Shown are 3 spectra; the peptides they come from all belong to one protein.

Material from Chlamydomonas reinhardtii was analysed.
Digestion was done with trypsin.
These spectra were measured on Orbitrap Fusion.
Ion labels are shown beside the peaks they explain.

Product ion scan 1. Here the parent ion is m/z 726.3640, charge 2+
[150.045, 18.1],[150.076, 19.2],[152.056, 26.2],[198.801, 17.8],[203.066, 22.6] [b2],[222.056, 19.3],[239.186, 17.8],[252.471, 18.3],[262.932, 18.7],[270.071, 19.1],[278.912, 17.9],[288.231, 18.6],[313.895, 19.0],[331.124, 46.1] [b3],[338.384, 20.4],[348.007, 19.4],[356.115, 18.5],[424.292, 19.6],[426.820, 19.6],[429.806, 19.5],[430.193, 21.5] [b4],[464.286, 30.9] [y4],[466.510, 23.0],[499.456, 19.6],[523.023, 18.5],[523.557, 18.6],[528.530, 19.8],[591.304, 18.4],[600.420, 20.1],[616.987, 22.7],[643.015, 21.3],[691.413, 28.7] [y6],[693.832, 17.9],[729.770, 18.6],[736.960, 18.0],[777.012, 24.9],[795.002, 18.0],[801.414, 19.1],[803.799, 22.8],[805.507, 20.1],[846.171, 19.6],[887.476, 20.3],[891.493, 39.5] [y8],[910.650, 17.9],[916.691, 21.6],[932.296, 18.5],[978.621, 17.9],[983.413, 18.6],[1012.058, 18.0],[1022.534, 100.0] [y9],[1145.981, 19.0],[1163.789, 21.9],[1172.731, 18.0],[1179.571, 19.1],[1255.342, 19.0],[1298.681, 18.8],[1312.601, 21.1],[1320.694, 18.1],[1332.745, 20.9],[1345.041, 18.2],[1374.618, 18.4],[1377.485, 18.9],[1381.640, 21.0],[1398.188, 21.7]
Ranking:
- SDQVMAEVQGFLK (0.99)

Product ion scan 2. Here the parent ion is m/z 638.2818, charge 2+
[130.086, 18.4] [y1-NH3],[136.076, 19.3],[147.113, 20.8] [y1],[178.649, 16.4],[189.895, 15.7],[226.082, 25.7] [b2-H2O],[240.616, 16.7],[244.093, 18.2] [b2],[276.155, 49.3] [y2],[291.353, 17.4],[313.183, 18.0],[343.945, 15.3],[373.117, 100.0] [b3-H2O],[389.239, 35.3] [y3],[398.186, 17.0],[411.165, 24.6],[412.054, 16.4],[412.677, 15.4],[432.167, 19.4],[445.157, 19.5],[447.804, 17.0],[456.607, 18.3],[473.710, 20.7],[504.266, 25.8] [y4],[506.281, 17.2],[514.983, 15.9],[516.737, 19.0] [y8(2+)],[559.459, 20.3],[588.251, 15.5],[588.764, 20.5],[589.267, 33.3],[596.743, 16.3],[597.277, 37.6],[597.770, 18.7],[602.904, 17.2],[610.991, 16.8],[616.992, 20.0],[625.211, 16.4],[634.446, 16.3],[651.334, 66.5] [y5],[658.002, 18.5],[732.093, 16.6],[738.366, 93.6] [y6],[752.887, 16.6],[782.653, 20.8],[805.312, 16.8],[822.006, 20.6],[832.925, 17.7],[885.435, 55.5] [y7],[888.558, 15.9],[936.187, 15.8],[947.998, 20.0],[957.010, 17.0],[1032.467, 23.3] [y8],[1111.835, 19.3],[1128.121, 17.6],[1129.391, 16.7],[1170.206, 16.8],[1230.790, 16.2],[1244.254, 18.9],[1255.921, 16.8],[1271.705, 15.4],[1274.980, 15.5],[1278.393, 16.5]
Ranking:
- ENM[Oxidation]FSFDIEK (0.99)

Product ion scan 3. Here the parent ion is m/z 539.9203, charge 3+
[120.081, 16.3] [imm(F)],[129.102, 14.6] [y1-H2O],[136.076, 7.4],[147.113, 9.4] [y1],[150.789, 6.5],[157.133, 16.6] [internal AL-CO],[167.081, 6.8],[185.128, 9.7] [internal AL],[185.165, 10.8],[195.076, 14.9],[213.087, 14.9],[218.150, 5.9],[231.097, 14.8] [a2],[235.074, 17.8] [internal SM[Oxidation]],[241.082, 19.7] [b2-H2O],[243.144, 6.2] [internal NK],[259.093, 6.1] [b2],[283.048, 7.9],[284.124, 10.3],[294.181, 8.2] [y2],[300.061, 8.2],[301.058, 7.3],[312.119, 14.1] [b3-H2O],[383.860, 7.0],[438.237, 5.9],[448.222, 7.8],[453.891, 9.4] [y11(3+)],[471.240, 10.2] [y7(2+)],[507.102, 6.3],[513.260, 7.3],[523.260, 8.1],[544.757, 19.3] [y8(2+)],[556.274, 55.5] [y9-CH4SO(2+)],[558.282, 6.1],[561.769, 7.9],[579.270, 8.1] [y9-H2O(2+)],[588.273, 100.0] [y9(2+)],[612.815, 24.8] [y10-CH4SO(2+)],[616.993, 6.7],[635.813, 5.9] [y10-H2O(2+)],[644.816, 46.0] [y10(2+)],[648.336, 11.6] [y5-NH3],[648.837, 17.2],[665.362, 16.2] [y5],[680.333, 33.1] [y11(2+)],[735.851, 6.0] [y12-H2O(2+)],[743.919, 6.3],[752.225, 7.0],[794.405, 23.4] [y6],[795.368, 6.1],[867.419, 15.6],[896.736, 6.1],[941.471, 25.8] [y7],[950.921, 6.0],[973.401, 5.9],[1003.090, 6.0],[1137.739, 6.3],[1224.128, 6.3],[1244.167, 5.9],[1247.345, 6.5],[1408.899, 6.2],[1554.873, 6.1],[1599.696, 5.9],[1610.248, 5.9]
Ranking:
- EEALSM[Oxidation]FEENKFK (0.99)

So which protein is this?
threonine--tRNA ligase (CHLRE_06g273300v5, A0A2K3DNH7).

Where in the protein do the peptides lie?
EEALSMFEENKFK (187-199), ENMFSFDIEK (357-366), SDQVMAEVQGFLK (432-444).

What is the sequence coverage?
Of the 700 residues in the protein, the peptides cover 36, or 5%.